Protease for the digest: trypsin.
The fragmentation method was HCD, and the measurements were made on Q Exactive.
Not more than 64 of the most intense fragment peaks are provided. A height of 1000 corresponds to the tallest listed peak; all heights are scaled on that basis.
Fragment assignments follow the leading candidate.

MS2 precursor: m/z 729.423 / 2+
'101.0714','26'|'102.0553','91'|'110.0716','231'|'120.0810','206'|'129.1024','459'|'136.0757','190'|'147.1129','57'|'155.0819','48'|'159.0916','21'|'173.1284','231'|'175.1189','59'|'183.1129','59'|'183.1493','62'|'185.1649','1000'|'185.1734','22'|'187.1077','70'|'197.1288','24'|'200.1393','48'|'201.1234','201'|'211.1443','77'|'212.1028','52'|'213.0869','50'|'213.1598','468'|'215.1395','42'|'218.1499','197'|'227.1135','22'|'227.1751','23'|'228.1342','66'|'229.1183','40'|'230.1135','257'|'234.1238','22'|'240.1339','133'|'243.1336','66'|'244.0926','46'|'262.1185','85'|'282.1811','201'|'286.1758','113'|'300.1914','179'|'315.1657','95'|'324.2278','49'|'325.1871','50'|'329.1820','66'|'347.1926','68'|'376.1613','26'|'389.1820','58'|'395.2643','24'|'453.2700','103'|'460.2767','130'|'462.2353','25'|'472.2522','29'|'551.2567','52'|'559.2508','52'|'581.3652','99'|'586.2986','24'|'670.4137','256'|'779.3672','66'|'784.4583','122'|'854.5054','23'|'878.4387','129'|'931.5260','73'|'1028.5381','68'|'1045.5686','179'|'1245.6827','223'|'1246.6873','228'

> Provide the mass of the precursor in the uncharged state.
From (m/z − 1.00728) × 2 we get 1456.831 Da.

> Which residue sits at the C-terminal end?
A = alanine.

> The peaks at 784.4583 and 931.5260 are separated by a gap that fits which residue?
The two peaks differ by 147.0677; this matches phenylalanine (F), residue mass 147.0684.

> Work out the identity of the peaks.
185.1649 [a2]; 213.1598 [b2]; 670.4137 [y6]; 1246.6873 [y11 iso1]; 1245.6827 [y11]; 120.0810 [F immonium]; 201.1234 [y2-NH3]; 282.1811 [b3-H2O]; 218.1499 [y2]; 1045.5686 [y9]; 300.1914 [b3]; 460.2767 [y4]; 784.4583 [y7]; 453.2700 [int(PILE)]; 581.3652 [int(PILEK)]; 315.1657 [int(SLN)]; 102.0553 [E immonium]; 262.1185 [int(NF)]; 211.1443 [int(PI)]; 931.5260 [y8]; 187.1077 [int(VS)]; 1028.5381 [y9-NH3]; 347.1926 [y3]; 329.1820 [y3-H2O]; 228.1342 [int(LN)]; 243.1336 [int(LE)]; 183.1493 [int(PI-CO)]; 212.1028 [int(NP)]; 325.1871 [int(NPI)]; 324.2278 [int(PIL)]; 200.1393 [y2-H2O]; 215.1395 [int(LE-CO)]; 472.2522 [int(FNPI)]; 376.1613 [int(NFN)]; 462.2353 [int(SLNF)]; 395.2643 [b4-H2O]; 227.1751 [int(IL)]; 234.1238 [int(NF-CO)]

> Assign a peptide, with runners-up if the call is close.
IVSLNFNPILEKA [0.99]

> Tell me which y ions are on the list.
y2, y3, y4, y6, y7, y8, y9 and y11.